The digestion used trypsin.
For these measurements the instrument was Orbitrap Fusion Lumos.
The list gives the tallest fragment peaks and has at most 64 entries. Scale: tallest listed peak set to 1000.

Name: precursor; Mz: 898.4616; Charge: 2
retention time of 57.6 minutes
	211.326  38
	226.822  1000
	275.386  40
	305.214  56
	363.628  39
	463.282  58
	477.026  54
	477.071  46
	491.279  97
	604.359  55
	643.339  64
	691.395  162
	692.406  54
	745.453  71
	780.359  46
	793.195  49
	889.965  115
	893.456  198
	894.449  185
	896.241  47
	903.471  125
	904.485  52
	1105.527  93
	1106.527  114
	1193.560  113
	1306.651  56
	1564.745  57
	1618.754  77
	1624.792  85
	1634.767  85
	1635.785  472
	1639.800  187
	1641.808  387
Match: [+304.2071]-GEISPDINTAMTSR
Reliability: strong, 90%
Formula: C68[13C]7H127N19[15N]2O27S
Calculated monoisotopic mass: 1794.9107 Da
Explained intensity: 26%
Cleavages seen: 5 of 13
Neutral mass: 1794.909 Da
Residues the ladder does not order: G1-E2, P5-D6, N8-R14
Fragment ions: 305.214 = intact tag; 463.282 = a(2); 491.279 = b(2); 604.359 = b(3); 691.395 = b(4); 780.359 = y(7); 889.965 = parent-NH3++; 893.456 = y(8); 903.471 = b(6); 1105.527 = y(10); 1106.527 = y(10) iso1